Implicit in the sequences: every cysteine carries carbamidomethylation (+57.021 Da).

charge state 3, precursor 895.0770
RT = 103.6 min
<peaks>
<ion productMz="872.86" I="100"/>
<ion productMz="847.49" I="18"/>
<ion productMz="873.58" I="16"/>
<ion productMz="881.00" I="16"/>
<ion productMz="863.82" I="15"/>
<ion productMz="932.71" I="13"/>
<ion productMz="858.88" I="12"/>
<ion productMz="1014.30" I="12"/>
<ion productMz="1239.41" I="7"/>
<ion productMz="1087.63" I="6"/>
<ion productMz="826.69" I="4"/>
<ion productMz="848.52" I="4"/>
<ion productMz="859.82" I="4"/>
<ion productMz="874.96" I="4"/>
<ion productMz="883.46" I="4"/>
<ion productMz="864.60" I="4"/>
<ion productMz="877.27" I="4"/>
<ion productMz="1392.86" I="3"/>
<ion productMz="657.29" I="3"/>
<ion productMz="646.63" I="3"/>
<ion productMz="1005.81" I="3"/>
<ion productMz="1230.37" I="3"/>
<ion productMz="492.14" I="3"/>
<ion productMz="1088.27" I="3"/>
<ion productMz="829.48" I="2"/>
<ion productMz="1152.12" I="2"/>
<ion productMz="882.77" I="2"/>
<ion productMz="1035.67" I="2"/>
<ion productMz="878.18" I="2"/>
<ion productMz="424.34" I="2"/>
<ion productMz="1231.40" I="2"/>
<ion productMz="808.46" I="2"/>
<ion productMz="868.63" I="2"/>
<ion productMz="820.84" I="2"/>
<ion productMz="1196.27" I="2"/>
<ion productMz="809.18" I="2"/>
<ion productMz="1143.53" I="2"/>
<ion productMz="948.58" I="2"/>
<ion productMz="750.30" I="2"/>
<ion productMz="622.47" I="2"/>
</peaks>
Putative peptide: [+43.0058]-YSSEFYGPFRDAANSTPQFGDRK
Confidence: very likely
Monoisotopic mass: 2682.2099 Da
Explained intensity: 31%
Bonds covered: 10 of 22
Matched peaks: 847.49 y(7), 932.71 y(17)(2+), 1014.30 y(18)(2+), 1239.41 y(22)(2+), 1087.63 y(19)(2+), 826.69 y(22)(3+), 848.52 y(7) iso1, 877.27 b(7), 1392.86 b(11), 657.29 b(5), 646.63 y(12)(2+), 492.14 b(4)-H2O, 829.48 y(7)-H2O, 1152.12 y(20)(2+), 1035.67 y(9), 878.18 b(7) iso1, 424.34 y(7)(2+), 948.58 y(8)

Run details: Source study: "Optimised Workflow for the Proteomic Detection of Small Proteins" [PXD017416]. Species sampled: Bacillus subtilis subsp. subtilis str. 168. The sample: strain: 168 trp+; material: cells; extract: Lys-C digest; method: LTQ Orbitrap Elite, CID. Method used for fragmentation: CID. Fragments were measured at unit resolution, so match them within 0.5 m/z.